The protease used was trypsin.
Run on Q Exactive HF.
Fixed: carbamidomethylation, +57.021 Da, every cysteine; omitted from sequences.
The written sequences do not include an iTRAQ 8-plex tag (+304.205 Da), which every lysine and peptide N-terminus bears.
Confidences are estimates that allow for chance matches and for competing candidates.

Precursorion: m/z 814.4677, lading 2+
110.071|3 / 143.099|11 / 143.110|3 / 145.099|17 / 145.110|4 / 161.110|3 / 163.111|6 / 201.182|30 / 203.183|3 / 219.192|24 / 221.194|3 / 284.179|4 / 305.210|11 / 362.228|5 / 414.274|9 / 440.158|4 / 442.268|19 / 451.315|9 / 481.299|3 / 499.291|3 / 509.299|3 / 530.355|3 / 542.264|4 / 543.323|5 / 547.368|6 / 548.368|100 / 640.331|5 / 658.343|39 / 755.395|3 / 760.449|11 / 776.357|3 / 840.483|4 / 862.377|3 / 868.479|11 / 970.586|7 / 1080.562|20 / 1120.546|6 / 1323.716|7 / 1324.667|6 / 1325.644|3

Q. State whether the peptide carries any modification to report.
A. No, none.

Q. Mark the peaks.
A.
451.315,y(1) +K
548.368,y(2) +P
760.449,y(4) +PD
970.586,y(6) +PI
442.268,b(1) +H
543.323,b(2) +T
658.343,b(3) +D
755.395,b(4) +P
868.479,b(5) +I
1080.562,b(7) +PD
530.355,y(2)-H2O
640.331,b(3)-H2O
414.274,a(1)
840.483,a(5)
110.071,imm. H
305.210,whole tag

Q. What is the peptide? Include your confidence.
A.
1. HTDPIPDPK (0.99)

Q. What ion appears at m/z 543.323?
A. mz=543.323; ion=b(2); description=the first 2 residues (HT), charge 1+